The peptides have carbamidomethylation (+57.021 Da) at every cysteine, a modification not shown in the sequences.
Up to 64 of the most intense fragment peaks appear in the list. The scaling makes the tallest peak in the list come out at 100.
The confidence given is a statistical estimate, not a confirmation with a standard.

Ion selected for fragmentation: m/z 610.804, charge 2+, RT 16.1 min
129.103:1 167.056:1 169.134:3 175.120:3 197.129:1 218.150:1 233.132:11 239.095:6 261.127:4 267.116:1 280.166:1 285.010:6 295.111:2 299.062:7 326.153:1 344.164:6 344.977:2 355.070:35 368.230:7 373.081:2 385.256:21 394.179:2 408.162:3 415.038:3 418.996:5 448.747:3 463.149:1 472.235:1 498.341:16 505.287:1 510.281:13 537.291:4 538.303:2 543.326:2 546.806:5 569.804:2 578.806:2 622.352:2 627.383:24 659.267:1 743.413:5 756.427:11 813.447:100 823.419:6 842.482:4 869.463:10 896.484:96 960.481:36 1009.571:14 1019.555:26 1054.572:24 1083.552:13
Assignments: 175.120 [y1], 385.256 [y3], 498.341 [y4], 627.383 [y5], 756.427 [y6], 813.447 [y7], 960.481 [y8], 537.291 [y9^2], 261.127 [b2], 408.162 [b3], 368.230 [y3-NH3], 896.484 [y8-CH4SO], 472.235 [y8-NH3^2], 1009.571 [y9-CH4SO], 505.287 [y9-CH4SO^2], 197.129 [b2-CH4SO], 344.164 [b3-CH4SO], 659.267 [b6-CH4SO], 233.132 [a2], 578.806 [parent-CH4SO^2], 463.149 [int. M(ox)GEE]
Match: M(ox)LM(ox)GEEIPLR
Estimated confidence: very strong, 99%
Modified residues: oxidation on M1 and oxidation on M3
Elemental formula: C51H89N13O17S2
Monoisotopic mass: 1219.5941 Da
Matched intensity: 65%
Bonds covered: 8 of 9
Source protein: Dynamin-like protein, putative (BN1205_058930, B9Q341)
Stretches of unproven order: P8-L9

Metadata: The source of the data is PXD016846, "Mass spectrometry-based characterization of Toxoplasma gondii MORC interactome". The study covers Toxoplasma gondii RH and Toxoplasma gondii PRU. The sample: genotype: HA-Flag-tagged MORC, ku80 knockout; material: parasite cell extract, affinity purified eluate gel band; treatment: anti-FLAG pull-down of MORC. Enzyme used for proteolysis: trypsin.